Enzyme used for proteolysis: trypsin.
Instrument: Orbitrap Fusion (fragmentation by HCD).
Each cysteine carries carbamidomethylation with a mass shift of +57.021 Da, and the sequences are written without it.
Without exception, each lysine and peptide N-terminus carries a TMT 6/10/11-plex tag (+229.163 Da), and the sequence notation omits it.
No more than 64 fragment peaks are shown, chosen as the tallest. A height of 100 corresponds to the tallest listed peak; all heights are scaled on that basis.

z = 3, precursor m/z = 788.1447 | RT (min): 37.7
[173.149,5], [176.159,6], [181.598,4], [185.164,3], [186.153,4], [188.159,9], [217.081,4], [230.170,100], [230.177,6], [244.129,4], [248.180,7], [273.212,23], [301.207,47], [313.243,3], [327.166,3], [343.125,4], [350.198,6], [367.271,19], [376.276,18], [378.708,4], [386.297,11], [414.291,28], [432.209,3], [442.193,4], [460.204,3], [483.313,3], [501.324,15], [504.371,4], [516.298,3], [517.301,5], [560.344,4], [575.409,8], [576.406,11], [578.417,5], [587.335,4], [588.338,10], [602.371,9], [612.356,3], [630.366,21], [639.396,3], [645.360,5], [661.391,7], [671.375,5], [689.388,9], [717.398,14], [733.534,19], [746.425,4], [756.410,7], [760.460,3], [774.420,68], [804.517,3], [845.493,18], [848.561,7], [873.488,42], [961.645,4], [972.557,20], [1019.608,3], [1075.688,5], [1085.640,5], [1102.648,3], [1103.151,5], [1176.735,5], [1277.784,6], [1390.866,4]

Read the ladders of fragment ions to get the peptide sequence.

The precursor, m/z 788.1447 with charge state 3+, has neutral mass 2361.412 Da.

y ladder, read from the C-terminal end, beginning with water plus a proton (19.018):
y1 376.276: +357.258 = K(+229.16)
y2 733.534: +357.258 = K(+229.16)
y3 848.561: +115.027 = D
y4 961.645: +113.084 = L/I
y5 1075.688: +114.043 = N
y6 1176.735: +101.047 = T
y7 1277.784: +101.049 = T
y8 1390.866: +113.082 = L/I
From the final y ion to the whole peptide (MH+): 971.55 = a gap that this step does not resolve

b series read N-terminus first; origin at a proton (1.007):
b1 301.207: +300.200 = A with the terminal +229.16
b2 414.291: +113.084 = L/I
b3 501.324: +87.033 = S
b4 630.366: +129.042 = E
b5 717.398: +87.032 = S
b6 774.420: +57.022 = G
b7 873.488: +99.068 = V
b8 972.557: +99.069 = V
b9 1085.640: +113.083 = L/I

We match the spectrum to AISESGVVLTTNLDKK, calculated mass 2361.409 Da. Caveat: nothing in these steps tells L from I.

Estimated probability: 99%
Labelled peaks: 230.170 -> cleaved tag; 774.420 -> b6+; 301.207 -> b1+; 873.488 -> b7+; 414.291 -> b2+; 273.212 -> a1+; 630.366 -> b4+; 972.557 -> b8+; 733.534 -> y2+; 367.271 -> y2++; 376.276 -> y1+; 845.493 -> a7+; 501.324 -> b3+; 717.398 -> b5+; 386.297 -> a2+; 602.371 -> a4+; 756.410 -> b6-H2O+; 848.561 -> y3+; 1277.784 -> y7+; 1176.735 -> y6+; 1085.640 -> b9+; 1075.688 -> y5+; 244.129 -> internal SGV; 1390.866 -> y8+; 217.081 -> internal SE; 746.425 -> a6+; 961.645 -> y4+; 483.313 -> b3-H2O+; 639.396 -> y7++; 612.356 -> b4-H2O+